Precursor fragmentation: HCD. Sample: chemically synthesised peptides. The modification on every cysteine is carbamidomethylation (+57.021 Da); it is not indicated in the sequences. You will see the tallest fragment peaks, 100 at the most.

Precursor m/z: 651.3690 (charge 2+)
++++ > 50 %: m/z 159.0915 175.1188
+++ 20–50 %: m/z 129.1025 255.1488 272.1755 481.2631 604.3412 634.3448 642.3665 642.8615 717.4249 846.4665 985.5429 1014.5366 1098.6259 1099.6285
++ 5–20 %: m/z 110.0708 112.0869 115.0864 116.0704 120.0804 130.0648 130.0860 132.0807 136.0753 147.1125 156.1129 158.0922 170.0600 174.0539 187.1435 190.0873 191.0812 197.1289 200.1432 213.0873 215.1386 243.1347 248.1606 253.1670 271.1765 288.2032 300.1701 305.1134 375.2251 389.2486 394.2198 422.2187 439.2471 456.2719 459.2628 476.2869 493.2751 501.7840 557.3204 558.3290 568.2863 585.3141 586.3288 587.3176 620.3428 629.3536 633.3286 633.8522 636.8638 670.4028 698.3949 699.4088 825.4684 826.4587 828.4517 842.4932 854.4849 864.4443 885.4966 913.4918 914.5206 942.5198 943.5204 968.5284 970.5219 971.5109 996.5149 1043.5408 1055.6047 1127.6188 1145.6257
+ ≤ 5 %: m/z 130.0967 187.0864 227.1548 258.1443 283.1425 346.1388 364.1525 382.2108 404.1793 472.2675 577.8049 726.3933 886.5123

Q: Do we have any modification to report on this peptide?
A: No, none.

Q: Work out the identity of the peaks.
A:
112.0869	imm. R-17
158.0922	y1-17
159.0915	imm. W
175.1188	y1
187.1435	int TL-28
197.1289	int TL-18
215.1386	int TL
243.1347	int EI
271.1765	y2-17
272.1755	a2
288.2032	y2
300.1701	b2
389.2486	y3
439.2471	b3-17
456.2719	b3
476.2869	y4
493.2751	y8-17^2
501.7840	y8^2
557.3204	a4
558.3290	y9^2
568.2863	b4-17
585.3141	b4
586.3288	y5-18
587.3176	y5-17
604.3412	y5
642.3665	prec-18^2
642.8615	prec-17^2
670.4028	a5
698.3949	b5
699.4088	y6-18
717.4249	y6
826.4587	b6
828.4517	y7-18
846.4665	y7
885.4966	a7
913.4918	b7
985.5429	y8-17
1014.5366	b8
1098.6259	y9-17
1099.6285	a9
1127.6188	b9

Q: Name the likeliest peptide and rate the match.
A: WLREIQSTLR
Conf.: 99%

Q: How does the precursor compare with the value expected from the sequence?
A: Compared with the calculated m/z (651.3699), the error amounts to -1.3 ppm.